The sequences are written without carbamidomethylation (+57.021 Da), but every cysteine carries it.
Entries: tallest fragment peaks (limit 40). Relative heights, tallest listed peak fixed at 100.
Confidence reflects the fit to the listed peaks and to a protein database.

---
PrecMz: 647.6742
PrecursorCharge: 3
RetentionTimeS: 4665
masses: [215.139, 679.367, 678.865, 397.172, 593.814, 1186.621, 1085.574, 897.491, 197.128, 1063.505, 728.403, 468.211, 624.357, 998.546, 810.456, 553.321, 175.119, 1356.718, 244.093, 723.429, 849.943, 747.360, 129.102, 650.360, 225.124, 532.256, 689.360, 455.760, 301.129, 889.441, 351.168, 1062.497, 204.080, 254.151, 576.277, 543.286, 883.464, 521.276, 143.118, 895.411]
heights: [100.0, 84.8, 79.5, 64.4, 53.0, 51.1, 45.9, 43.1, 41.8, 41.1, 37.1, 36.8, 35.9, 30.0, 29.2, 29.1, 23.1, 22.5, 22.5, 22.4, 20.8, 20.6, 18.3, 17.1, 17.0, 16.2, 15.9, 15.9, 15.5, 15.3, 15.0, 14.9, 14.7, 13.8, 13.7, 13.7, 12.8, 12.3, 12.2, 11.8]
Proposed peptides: {"EIGDAVGLTSTSSVAHQLR": "secure, 99%"}
Mods: none | Elemental formula: C81H137N25O30 | Explained intensity: 73% | Backbone bonds with an ion: 13 of 18 | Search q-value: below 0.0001 | Protein: LexA repressor (lexA, P9WHR7) | Location: 53-71 | Protein's organism: Mycobacterium tuberculosis | Precursor neutral mass: 1940.001 Da
Fragment assignments: a2 (215.139), y13(2+) 13C (679.367), y13(2+) (678.865), b4-H2O (397.172), y11(2+) (593.814), y11 (1186.621), y10 (1085.574), y8 (897.491), y14(2+) (728.403), b5-H2O (468.211), y5 (624.357), y9 (998.546), y7 (810.456), y4 (553.321), y1 (175.119), y13 (1356.718), internal GDA (244.093), y6 (723.429), y17(2+) (849.943), y12(2+) (650.360), b2-H2O (225.124), y10(2+) (543.286)

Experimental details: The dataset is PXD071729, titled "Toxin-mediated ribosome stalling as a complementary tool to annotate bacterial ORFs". The analysed material came from Mycobacterium tuberculosis H37Rv. Cleavage enzyme: trypsin. Analysis was carried out on Orbitrap Eclipse.